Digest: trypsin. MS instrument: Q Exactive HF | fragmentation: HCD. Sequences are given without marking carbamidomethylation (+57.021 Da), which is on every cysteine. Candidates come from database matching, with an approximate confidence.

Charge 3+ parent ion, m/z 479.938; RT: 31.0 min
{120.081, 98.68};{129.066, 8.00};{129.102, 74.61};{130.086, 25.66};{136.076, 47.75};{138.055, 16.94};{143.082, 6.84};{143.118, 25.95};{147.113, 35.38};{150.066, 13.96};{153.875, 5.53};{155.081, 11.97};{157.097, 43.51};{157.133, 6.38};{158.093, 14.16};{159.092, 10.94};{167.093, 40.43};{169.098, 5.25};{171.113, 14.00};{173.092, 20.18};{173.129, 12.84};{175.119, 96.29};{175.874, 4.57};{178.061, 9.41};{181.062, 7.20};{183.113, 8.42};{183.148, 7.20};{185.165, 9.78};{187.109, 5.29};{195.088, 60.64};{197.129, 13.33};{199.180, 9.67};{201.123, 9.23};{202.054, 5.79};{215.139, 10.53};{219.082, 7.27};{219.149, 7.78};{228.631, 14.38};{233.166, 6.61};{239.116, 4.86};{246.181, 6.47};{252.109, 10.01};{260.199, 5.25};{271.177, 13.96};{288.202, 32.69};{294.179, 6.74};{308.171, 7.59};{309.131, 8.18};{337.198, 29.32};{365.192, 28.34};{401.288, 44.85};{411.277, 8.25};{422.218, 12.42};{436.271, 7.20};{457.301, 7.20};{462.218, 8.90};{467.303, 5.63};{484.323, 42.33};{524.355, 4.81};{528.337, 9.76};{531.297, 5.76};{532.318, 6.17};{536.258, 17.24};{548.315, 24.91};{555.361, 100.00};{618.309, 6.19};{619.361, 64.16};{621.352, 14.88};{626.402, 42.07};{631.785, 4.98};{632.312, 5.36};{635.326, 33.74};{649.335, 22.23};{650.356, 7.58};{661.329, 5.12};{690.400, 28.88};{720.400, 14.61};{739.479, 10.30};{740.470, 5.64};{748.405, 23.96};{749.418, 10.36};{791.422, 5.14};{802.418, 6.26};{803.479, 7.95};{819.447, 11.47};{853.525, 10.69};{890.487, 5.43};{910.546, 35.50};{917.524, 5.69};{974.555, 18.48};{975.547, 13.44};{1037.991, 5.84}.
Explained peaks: 129.10 -> a2+ | 157.10 -> b2+ | 158.09 -> y1-NH3+ | 175.12 -> y1+ | 252.11 -> internal GHG | 271.18 -> y2-NH3+ | 288.20 -> y2+ | 308.17 -> internal IGH | 309.13 -> internal HGN | 365.19 -> internal GIGH | 401.29 -> y3+ | 422.22 -> internal HGNL | 484.32 -> y4-CH4SO+ | 531.30 -> y4-NH3+ | 548.32 -> y4+ | 555.36 -> y5-CH4SO+ | 618.31 -> b7-NH3+ | 619.36 -> y5+ | 626.40 -> y6-CH4SO+ | 635.33 -> b7+ | 690.40 -> y6+ | 739.48 -> y7-CH4SO+ | 748.41 -> b8+ | 802.42 -> b9-NH3+ | 803.48 -> y7+ | 819.45 -> b9+ | 853.53 -> y8-CH4SO+ | 890.49 -> b10+ | 910.55 -> y9-CH4SO+ | 917.52 -> y8+ | 974.56 -> y9+
Candidate: VGIGHGNLAAM[Oxidation]LLR (50%); or VGLGHGNLAAM[Oxidation]LLR (50%)